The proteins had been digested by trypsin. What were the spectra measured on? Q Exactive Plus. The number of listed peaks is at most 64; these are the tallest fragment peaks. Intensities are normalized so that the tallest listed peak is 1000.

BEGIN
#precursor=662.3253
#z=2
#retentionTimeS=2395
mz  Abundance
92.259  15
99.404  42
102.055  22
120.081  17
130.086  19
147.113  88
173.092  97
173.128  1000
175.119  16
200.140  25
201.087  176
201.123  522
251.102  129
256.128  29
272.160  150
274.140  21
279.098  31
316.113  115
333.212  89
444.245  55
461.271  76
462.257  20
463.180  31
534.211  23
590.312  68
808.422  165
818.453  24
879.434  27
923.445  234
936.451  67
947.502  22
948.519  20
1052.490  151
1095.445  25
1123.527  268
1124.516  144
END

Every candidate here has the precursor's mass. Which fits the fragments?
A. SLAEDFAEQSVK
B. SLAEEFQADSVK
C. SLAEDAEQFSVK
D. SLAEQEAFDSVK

It's A: SLAEDFAEQSVK.

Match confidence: 99%
Ion assignments: 147.11 y1, 333.21 y3, 461.27 y4, 590.31 y5, 808.42 y7, 923.45 y8, 1052.49 y9, 1123.53 y10, 201.12 b2, 272.16 b3, 130.09 y1-17, 444.25 y4-17, 173.13 a2, 173.09 AE-28 internal, 201.09 AE internal, 316.11 AED internal, 463.18 AEDF internal, 102.06 imm(E), 120.08 imm(F)